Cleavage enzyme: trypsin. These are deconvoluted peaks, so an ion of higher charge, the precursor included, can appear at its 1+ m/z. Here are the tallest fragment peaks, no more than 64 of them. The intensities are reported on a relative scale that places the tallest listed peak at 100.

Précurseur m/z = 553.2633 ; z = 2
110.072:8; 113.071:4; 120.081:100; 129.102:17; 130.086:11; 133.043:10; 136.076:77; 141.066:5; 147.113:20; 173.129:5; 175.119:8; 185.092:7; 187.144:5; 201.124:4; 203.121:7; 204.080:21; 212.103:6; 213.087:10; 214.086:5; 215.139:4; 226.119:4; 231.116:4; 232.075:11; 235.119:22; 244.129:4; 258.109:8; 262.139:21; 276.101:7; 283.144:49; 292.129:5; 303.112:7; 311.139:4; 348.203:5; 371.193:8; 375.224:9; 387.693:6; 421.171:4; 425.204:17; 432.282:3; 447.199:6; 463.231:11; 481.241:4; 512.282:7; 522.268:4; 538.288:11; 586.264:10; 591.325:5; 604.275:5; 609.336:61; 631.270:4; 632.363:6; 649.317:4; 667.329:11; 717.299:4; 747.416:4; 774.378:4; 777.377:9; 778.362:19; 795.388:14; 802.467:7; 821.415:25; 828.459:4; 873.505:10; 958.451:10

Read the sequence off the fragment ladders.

Charge 2+ and m/z 553.2633 put the neutral mass of the precursor at 1104.512 Da.

The y series goes from the C-terminus, and its starting value is water plus a proton (19.018):
y1 147.113: +128.095 = K
y2 262.139: +115.026 = D
y3 425.204: +163.065 = Y
y4 538.288: +113.084 = L/I
y5 667.329: +129.041 = E
y6 795.388: +128.059 = Q
y7 958.451: +163.063 = Y
From the last y ion to the whole peptide (MH+): 147.07 = F

The match is the peptide FYQELYDK. Its calculated mass is 1104.513 Da. The masses do not tell L from I, so that choice is not read from the ladders.

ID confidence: 99%
Ions assigned: 147.113 = y1 | 262.139 = y2 | 425.204 = y3 | 538.288 = y4 | 667.329 = y5 | 795.388 = y6 | 958.451 = y7 | 311.139 = b2 | 129.102 = y1-H2O | 130.086 = y1-NH3 | 244.129 = y2-H2O | 649.317 = y5-H2O | 777.377 = y6-H2O | 778.362 = y6-NH3 | 283.144 = a2 | 258.109 = int QE | 292.129 = int YQ | 371.193 = int QEL | 421.171 = int YQE | 120.081 = imm F | 136.076 = imm Y